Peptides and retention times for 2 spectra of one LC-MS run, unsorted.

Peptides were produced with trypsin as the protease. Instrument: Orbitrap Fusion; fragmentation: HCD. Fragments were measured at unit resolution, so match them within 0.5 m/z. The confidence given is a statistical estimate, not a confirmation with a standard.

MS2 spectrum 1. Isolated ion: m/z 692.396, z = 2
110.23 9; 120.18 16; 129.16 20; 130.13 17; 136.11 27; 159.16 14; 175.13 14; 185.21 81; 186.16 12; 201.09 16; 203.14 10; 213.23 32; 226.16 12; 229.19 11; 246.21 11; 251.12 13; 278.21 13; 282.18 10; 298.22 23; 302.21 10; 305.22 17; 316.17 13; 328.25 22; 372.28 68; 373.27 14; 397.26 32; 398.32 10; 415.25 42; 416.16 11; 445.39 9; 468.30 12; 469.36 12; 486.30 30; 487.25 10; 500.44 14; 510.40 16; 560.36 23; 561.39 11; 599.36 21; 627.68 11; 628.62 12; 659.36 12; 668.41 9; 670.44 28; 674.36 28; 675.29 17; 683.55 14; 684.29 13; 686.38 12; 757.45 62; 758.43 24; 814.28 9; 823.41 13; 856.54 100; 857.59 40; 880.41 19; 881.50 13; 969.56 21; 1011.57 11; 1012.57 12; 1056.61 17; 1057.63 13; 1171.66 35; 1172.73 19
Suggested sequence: VIDSIVSAINPQK (confidence 99%)
Fragment matches: {"129.16": "y1-H2O", "185.21": "a2", "213.23": "b2", "328.25": "b3", "372.28": "y3", "373.27": "y3 isotope", "397.26": "b4-H2O", "398.32": "b4-H2O isotope", "415.25": "b4", "416.16": "b4 isotope", "468.30": "y4-H2O", "486.30": "y4", "487.25": "y4 isotope", "510.40": "b5-H2O", "599.36": "y5", "670.44": "y6", "683.55": "parent-H2O^2+", "757.45": "y7", "758.43": "y7 isotope", "856.54": "y8", "857.59": "y8 isotope", "969.56": "y9", "1012.57": "b10", "1056.61": "y10", "1057.63": "y10 isotope", "1171.66": "y11", "1172.73": "y11 isotope"}
Retention time: 76.8 min

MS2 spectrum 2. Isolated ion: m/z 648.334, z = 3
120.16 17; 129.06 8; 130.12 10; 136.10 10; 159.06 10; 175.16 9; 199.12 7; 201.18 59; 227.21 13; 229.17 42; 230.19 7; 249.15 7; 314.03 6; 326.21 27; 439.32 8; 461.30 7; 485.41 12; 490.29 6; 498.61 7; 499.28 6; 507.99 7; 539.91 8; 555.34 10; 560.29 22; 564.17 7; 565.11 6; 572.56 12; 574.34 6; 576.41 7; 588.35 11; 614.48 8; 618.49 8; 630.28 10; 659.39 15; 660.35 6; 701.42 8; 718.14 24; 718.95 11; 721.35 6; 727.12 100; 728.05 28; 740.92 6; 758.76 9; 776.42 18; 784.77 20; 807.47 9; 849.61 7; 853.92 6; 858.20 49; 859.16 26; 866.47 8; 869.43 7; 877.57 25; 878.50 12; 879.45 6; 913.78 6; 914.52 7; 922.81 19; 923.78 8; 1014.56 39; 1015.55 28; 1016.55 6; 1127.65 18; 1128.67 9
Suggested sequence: VEFDPEVIHTTTINATR (confidence 99%)
Fragment matches: {"120.16": "F immonium", "175.16": "y1", "201.18": "a2", "229.17": "b2", "439.32": "y8^2+", "461.30": "y4", "507.99": "y9^2+", "555.34": "y10-H2O^2+", "560.29": "a5", "572.56": "y15^3+", "574.34": "y5", "588.35": "b5", "718.14": "y13-H2O^2+", "727.12": "y13^2+", "776.42": "y7", "784.77": "y14^2+", "858.20": "y15^2+", "877.57": "y8", "878.50": "y8 isotope", "922.81": "y16^2+", "1014.56": "y9", "1015.55": "y9 isotope", "1127.65": "y10", "1128.67": "y10 isotope"}
Retention time: 72.8 min